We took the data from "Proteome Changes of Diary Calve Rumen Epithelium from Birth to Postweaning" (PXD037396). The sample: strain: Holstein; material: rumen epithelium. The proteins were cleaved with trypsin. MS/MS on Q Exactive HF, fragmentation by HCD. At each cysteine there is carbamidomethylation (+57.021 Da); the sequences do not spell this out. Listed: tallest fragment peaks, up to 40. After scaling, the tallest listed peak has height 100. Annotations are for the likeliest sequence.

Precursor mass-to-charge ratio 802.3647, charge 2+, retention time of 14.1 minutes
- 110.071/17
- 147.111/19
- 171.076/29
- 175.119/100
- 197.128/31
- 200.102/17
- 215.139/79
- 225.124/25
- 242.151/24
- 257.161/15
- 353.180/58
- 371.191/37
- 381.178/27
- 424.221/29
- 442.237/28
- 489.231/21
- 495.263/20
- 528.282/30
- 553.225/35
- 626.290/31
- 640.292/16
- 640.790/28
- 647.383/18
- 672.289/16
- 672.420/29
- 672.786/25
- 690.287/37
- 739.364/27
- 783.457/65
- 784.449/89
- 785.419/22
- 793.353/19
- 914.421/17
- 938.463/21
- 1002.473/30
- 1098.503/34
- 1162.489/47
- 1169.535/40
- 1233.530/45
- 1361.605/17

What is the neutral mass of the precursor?
1602.715 Da = 2 × (m/z − 1.00728).

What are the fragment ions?
immonium H 110.071 | y1 147.111 | int(QA) 200.102 | a2 215.139 | b2-H2O 225.124 | int(LQ) 242.151 | b3-H2O 353.180 | b3 371.191 | y3 381.178 | b4-H2O 424.221 | b4 442.237 | y5-CH4SO 489.231 | y5 553.225 | y6-CH4SO 626.290 | y12-NH3++ 672.786 | y6 690.287 | precursor-H2O++ 793.353 | y9-CH4SO 938.463 | y9 1002.473 | y10 1162.489 | y11-CH4SO 1169.535 | y11 1233.530 | y12 1361.605

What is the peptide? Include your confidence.
ELQACAQLHGN(+0.98)SM(+15.99)K
Conf.: very likely

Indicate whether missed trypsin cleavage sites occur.
Count: 0.

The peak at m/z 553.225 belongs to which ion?
The peak at m/z 553.225 belongs to y5, i.e. the last 5 residues (GNSMK), charge 1+.